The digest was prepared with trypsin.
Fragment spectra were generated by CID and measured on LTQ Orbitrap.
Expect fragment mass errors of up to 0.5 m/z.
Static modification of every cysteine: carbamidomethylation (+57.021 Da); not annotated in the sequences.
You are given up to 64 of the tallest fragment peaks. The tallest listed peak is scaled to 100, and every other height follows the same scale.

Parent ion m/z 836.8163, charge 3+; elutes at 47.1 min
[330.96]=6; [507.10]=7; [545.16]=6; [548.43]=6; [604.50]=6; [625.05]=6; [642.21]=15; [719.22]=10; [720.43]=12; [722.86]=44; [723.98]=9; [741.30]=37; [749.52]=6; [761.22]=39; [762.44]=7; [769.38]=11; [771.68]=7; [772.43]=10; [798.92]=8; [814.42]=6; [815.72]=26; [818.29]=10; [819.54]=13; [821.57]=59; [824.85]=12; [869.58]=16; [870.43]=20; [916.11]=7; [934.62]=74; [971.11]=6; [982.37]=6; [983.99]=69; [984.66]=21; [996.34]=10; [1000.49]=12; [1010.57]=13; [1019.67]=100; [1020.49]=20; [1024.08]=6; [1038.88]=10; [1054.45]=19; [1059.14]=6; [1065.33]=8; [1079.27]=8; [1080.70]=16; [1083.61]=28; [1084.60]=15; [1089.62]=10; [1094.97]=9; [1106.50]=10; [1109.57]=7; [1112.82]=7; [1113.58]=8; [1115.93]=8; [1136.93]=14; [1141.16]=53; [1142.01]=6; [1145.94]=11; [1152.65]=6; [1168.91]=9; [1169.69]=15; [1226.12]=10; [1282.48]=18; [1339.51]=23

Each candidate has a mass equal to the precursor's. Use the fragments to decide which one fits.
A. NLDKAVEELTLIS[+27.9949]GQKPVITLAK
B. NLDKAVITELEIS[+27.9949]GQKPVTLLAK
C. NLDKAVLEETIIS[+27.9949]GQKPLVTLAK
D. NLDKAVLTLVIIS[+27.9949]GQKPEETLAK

NLDKAVEELTLIS[+27.9949]GQKPVITLAK (A). b and y ions that find a matching peak: 21 for A, 18 for B, 18 for C and 9 for D.

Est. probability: 0.90
Fragment annotation: 1019.67 [y19^2], 934.62 [y17^2], 983.99 [y18^2], 1141.16 [y21^2], 722.86 [y20^3], 761.22 [y21^3], 741.30 [y7], 1083.61 [y20^2], 1339.51 [b12], 870.43 [y16^2], 1054.45 [y10], 1282.48 [y12], 869.58 [y8], 1080.70 [b20-H2O^2], 1169.69 [y11], 642.21 [y12^2], 1136.93 [b21-H2O^2], 1010.57 [y19-H2O^2], 1145.94 [b21^2], 1089.62 [b20^2], 1038.88 [b19^2], 798.92 [y22^3], 1113.58 [b10], 982.37 [b18^2], 330.96 [y3], 545.16 [y5]